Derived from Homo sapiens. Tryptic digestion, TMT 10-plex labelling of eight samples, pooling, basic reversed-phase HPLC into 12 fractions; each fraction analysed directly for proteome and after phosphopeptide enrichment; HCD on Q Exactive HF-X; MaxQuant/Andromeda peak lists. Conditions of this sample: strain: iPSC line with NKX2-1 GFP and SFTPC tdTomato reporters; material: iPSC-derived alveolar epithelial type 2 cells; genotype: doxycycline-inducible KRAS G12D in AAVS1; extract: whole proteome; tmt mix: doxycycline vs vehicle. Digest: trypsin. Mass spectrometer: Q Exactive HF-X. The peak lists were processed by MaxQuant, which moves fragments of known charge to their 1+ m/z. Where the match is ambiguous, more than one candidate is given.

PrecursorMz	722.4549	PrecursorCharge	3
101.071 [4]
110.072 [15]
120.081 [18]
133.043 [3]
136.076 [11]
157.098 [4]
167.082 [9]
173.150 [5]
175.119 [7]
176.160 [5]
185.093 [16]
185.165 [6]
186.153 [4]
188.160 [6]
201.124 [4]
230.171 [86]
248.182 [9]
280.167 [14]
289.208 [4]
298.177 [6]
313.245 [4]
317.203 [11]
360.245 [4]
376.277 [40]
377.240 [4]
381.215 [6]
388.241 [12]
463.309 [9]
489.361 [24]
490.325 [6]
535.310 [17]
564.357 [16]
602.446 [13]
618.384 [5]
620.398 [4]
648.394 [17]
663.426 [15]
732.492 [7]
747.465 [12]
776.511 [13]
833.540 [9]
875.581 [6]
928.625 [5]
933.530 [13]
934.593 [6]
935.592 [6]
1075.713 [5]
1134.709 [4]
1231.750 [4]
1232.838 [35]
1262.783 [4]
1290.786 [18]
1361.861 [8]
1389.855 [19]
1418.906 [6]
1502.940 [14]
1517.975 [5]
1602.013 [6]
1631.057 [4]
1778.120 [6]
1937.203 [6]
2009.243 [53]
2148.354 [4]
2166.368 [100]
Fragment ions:
imm(F)	120.081
whole tag	230.171
a1	289.208
b1	317.203
a2	360.245
y1	376.277
b2	388.241
y2	463.309
b3	535.310
y3	564.357
a4	620.398
b4	648.394
y4	663.426
b5	747.465
y5	776.511
y6	875.581
b7	933.530
y7	1232.838
a8	1262.783
b8	1290.786
a9	1361.861
b9	1389.855
y9	1418.906
b10	1502.940
y10	1517.975
b11	1602.013
y11	1631.057
y12	1778.120
Peptide call: (tmt)-SAFLVADK(tmt)VIVTSK(tmt), probability 0.99
Modified residues: a TMT 6/10/11-plex tag on the N-terminus, a TMT 6/10/11-plex tag on K8 and a TMT 6/10/11-plex tag on K14 | Chemical formula: C92[13C]12H176N19[15N]3O26 | Calculated monoisotopic mass: 2164.3440 Da | Error: -0.5 ppm | Backbone bonds with an ion: 12 of 13 | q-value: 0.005 | Measured neutral mass: 2164.343 Da | Peptide ends: one end was not made by the enzyme